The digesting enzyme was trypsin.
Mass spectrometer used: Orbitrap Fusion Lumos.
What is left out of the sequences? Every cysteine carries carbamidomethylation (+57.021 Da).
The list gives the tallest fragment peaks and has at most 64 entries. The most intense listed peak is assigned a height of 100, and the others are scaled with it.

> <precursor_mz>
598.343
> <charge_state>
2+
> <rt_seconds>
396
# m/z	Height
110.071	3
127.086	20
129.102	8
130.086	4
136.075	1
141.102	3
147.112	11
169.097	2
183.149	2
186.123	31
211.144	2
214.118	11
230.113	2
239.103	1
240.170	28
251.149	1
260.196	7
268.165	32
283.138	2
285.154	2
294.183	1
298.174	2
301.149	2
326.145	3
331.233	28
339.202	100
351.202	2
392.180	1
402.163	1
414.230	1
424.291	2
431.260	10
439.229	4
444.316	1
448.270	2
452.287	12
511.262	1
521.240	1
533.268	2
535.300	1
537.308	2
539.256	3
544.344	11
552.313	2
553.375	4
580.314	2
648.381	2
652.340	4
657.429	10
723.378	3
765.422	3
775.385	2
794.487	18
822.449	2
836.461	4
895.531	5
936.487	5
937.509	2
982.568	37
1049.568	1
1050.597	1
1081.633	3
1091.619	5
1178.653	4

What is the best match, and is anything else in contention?
1. NVSTHLIGNIK [secure]

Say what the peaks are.
- y_9, 982.568
- a_2, 186.123
- y_7, 794.487
- y_5, 544.344
- b_2, 214.118
- y_1, 147.112
- y_6, 657.429
- y_4, 431.260
- y_1-18, 129.102
- y_2, 260.196
- b_9, 936.487
- y_8, 895.531
- y_1-17, 130.086
- b_6, 652.340
- internal-STHL, 439.229
- y_10, 1081.633
- internal-STH, 326.145
- b_7, 765.422
- immonium H, 110.071
- b_5, 539.256
- b_3-18, 283.138
- b_8, 822.449
- y_8(2+), 448.270
- b_3, 301.149
- internal-IGN, 285.154
- b_10, 1049.568
- y_4-17, 414.230
- a_5, 511.262
- b_5-18, 521.240

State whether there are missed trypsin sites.
Zero missed sites.

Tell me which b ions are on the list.
b2, b3, b5, b6, b7, b8, b9 and b10.

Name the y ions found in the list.
y1, y2, y4, y5, y6, y7, y8, y9 and y10.

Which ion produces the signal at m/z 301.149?
The m/z 301.149 peak is b_3, meaning the first 3 residues (NVS), charge 1+.